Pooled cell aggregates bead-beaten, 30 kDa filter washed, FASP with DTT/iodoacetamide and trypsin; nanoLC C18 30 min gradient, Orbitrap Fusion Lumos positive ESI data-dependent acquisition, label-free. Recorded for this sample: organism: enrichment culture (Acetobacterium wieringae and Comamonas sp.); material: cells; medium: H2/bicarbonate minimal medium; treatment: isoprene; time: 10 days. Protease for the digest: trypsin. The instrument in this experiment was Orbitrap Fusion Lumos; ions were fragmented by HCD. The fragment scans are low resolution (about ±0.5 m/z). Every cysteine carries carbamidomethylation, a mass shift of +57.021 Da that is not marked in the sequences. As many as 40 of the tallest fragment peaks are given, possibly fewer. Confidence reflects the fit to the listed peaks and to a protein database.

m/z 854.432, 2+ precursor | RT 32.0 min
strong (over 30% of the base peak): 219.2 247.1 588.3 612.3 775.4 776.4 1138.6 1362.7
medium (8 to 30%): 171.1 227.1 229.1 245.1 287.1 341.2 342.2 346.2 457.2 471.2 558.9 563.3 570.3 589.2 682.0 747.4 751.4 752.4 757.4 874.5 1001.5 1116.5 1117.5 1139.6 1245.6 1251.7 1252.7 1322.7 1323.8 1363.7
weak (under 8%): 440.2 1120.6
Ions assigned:
y10: 1138.6
y11: 1251.7
y12: 1322.7
b3: 287.1
b5: 457.2
b6: 570.3
y10-18: 1120.6
b5-17: 440.2
y10 M+1: 1139.6
y11 M+1: 1252.7
y12 M+1: 1323.8
Possible peptides: {"DGNVAISEIDFNTGKK": "highly likely, 90%"}
Modifications: none | Formula: C73H118N20O27 | Calculated mass: 1706.8475 Da | Matched intensity: 20% | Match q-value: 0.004